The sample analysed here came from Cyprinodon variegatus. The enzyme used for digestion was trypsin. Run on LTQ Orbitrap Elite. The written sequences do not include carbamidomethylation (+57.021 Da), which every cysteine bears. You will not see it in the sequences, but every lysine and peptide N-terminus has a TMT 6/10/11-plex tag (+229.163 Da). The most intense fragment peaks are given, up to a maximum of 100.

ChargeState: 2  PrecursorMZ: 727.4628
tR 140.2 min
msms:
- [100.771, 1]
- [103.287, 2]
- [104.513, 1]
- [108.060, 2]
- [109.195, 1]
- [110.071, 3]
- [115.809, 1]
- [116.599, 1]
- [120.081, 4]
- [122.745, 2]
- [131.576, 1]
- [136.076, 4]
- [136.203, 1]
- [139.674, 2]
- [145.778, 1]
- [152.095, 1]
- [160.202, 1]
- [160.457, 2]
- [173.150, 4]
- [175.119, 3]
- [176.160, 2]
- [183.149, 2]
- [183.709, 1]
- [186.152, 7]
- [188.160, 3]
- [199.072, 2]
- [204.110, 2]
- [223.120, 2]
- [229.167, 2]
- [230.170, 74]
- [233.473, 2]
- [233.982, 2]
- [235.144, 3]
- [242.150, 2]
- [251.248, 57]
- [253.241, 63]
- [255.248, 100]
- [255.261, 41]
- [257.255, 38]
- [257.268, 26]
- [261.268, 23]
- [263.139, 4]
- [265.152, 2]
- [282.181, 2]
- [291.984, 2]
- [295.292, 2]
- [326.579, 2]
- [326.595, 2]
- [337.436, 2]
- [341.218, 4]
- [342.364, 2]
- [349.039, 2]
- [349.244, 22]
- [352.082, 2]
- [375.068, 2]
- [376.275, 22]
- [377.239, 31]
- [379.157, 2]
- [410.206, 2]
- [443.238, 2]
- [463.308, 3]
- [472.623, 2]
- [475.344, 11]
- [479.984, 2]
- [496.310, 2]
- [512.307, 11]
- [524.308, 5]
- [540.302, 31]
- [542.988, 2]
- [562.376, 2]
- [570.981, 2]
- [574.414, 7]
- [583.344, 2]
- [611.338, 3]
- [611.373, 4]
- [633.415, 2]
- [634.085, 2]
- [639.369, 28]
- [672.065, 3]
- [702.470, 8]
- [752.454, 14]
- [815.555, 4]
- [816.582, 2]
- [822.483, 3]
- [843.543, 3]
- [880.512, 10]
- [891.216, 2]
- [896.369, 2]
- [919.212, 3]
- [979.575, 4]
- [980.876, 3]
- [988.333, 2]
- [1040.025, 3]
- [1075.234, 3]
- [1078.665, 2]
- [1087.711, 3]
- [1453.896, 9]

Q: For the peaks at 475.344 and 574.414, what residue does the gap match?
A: Delta = 99.070; match: valine (V) (residue mass 99.068).

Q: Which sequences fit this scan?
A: {"FYVIQVVK": "99%"}

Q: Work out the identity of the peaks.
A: cleaved tag at 230.170, b2+ at 540.302, b1+ at 377.239, b3+ at 639.369, y1+ at 376.275, a1+ at 349.244, b4+ at 752.454, a2+ at 512.307, y2+ at 475.344, b5+ at 880.512, y4+ at 702.470, y3+ at 574.414, y5+ at 815.555, imm(Y) at 136.076, b6+ at 979.575, a3+ at 611.373, int VIQ at 341.218, imm(F) at 120.081

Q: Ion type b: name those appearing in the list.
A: b1, b2, b3, b4, b5 and b6.